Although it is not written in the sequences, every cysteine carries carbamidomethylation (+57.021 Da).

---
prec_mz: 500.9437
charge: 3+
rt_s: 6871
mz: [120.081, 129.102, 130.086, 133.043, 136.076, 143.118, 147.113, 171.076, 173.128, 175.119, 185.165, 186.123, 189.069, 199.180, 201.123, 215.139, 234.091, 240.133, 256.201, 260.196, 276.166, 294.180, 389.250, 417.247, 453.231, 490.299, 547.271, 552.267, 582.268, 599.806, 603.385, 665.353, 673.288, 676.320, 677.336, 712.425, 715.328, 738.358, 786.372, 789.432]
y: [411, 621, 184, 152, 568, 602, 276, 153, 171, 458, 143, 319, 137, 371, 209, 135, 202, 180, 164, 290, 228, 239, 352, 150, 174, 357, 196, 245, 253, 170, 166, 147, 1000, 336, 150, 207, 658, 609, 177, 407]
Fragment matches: 147.113: y1 | 260.196: y2 | 547.271: y5 | 676.320: y6 | 712.425: b6 | 129.102: y1-18 | 130.086: y1-17 | 199.180: a2
Putative peptide: ILEKEVIEGDDLK (highly likely, 90%)
PTMs: none | Theoretical neutral mass: 1499.8083 Da | Error: +0.7 ppm | Explained intensity: 21% | Bonds covered: 5 of 12 | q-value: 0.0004
Probably co-isolated: TREGNDLYEEFK, 3+, precursor 500.90. Ions: 294.180: y2 | 552.267: y4 | 673.288: b6 | 715.328: y5 | 786.372: b7

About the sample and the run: Sample conditions: organism: Synechococcus; treatment: cyanophage infection. Digestion of the proteins employed trypsin. Instrument and fragmentation method: Q Exactive, HCD.